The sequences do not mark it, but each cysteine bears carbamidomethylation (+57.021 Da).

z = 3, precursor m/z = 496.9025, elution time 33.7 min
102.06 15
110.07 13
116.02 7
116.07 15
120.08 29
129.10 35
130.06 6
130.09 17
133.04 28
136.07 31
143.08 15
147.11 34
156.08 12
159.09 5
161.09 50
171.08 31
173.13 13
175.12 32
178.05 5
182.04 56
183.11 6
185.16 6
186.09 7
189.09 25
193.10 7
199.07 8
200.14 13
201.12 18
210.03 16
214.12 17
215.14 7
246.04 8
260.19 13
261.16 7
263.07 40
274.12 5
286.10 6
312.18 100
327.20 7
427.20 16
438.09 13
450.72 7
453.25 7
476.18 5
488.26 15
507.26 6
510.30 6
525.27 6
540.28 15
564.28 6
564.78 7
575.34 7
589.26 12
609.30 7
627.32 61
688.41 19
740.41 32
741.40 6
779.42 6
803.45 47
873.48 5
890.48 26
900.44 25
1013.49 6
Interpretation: DM(+15.99)VNLCLSLDHR (99%)
Calculated monoisotopic mass: 1487.6861 Da
Precursor mass error: -0.3 ppm
Neutral mass: 1487.686 Da
Stretches of unproven order: D1-M2
Peaks accounted for:
- y1 +R, 175.12
- y2 +H, 312.18
- y3 +D, 427.20
- y4 +L, 540.28
- y5 +S, 627.32
- y6 +L, 740.41
- y7 +C, 900.44
- y7(2+), 450.72
- y8(2+) +L, 507.26
- y9(2+) +N, 564.28
- b2 +DM(+15.99), 263.07
- b4 +VN, 476.18
- b5 +L, 589.26
- y5-H2O, 609.30
- b2-CH4SO, 199.07
- b5-CH4SO, 525.27
- internal VNL, 327.20
- Imm-H, 110.07
- Imm-C(cam), 133.04
- y9(2+) isotope, 564.78

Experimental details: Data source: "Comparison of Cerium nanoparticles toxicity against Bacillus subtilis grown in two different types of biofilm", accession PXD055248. Species: Bacillus subtilis. Conditions of this sample: strain: NCIB3610. Digestion of the proteins employed trypsin. Analysis was carried out on Q Exactive.